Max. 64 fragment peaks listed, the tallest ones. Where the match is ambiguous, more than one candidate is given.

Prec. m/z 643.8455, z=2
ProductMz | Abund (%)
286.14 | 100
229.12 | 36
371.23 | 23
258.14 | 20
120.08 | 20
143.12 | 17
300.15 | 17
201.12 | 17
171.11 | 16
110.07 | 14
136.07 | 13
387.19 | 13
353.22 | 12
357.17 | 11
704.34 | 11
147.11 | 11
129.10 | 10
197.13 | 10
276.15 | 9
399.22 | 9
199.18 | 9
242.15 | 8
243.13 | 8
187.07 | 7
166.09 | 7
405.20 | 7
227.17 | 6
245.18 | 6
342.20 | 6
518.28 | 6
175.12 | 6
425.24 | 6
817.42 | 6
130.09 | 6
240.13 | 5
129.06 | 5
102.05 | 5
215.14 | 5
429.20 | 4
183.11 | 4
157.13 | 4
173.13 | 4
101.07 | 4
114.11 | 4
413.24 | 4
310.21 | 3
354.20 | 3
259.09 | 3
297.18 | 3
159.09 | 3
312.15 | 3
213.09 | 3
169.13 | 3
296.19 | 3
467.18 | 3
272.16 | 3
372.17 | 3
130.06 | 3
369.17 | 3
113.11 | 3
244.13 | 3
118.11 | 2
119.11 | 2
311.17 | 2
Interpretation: AGLDLLGEIEEK (firm, 99%)
Modifications: none
Calculated monoisotopic mass: 1285.6765 Da
Intensity explained: 22%
Cleavages seen: 9 of 11
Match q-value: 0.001
Peaks accounted for: 147.11 (y1), 276.15 (y2), 405.20 (y3), 518.28 (y4), 704.34 (y6), 817.42 (y7), 129.06 (b2), 242.15 (b3), 357.17 (b4), 129.10 (y1-H2O), 130.09 (y1-NH3), 258.14 (y2-H2O), 387.19 (y3-H2O), 101.07 (a2), 102.05 (imm(E))

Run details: Species in the dataset: Rattus norvegicus and Clonorchis sinensis. Experimental condition: time: adult stage. Proteolysis was carried out with trypsin. The peptides were measured on LTQ Orbitrap Elite.